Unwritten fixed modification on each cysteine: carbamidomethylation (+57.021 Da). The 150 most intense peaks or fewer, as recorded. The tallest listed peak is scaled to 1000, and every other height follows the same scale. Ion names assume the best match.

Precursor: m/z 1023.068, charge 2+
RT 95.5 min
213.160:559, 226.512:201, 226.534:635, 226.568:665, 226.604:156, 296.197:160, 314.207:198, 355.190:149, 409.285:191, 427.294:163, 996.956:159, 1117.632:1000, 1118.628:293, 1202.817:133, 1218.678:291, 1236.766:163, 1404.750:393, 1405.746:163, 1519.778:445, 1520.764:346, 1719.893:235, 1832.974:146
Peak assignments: 1117.63 y11, 1218.68 y12, 1404.75 y14, 1519.78 y15, 1719.89 y17, 1832.97 y18, 213.16 b2, 427.29 b4, 409.29 b4-H2O, 296.20 internal VLT-H2O, 314.21 internal VLT, 1118.63 y11 isotope, 1405.75 y14 isotope
Peptide matches:
  IVLTVDGETPLSVALYGAAR - very likely, 90%
Theoretical neutral mass: 2044.1205 Da
Explained intensity: 62%
Bond coverage: 7 of 19
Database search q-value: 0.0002
Protein: Fatty acid synthase subunit alpha (FOMPIDRAFT_96274, S8EEG1)
Residues: 1188-1207
Order not fixed by the main ion series: I1-V2, G7-E8, P10-R20

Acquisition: Species: Fomitopsis pinicola. Proteins were proteolysed with trypsin. Note that the instrument was Orbitrap Exploris 480.